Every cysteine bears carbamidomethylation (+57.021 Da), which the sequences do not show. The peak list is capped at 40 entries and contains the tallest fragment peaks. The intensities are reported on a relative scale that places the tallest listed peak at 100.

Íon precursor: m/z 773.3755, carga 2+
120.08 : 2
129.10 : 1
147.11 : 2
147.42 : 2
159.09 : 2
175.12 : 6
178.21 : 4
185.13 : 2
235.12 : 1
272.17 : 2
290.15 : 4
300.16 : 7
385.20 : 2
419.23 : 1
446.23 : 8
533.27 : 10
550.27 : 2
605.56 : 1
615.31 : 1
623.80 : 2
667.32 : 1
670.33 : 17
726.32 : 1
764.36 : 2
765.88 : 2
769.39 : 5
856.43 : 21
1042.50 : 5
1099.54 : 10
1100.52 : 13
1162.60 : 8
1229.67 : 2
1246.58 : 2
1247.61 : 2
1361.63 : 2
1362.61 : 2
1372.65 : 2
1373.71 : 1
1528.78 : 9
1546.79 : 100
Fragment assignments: y8 at 856.43, y6 at 670.33, b10 at 1100.52, y5 at 533.27, y10 at 1099.54, y4 at 446.23, b3 at 300.16, y1 at 175.12, y7 at 769.39, y9 at 1042.50, y7^2 at 385.20, y10^2 at 550.27, y11 at 1246.58, immonium W at 159.09, immonium F at 120.08, y11^2 at 623.80, b2 at 185.13, y12 at 1361.63, parent-H2O^2 at 764.36
Rank 1: IADFGWSVHSPSSR (prob. 0.99)
Modified residues: none
Calculated mass: 1544.7372 Da
Explained intensity: 44%
Cleavages seen: 10 of 13
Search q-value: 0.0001
Observed mass: 1544.736 Da

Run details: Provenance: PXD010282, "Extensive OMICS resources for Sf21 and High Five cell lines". Species in the dataset: Spodoptera frugiperda and Trichoplusia ni. Conditions of this sample: strain: High Five; material: cells; extract: tryptic peptides, high pH reversed-phase prefractionated; method: MaxQuant Andromeda peak list, HCD FTMS. The enzyme used for digestion was trypsin. The software merged each recognised isotope cluster into one peak at charge 1.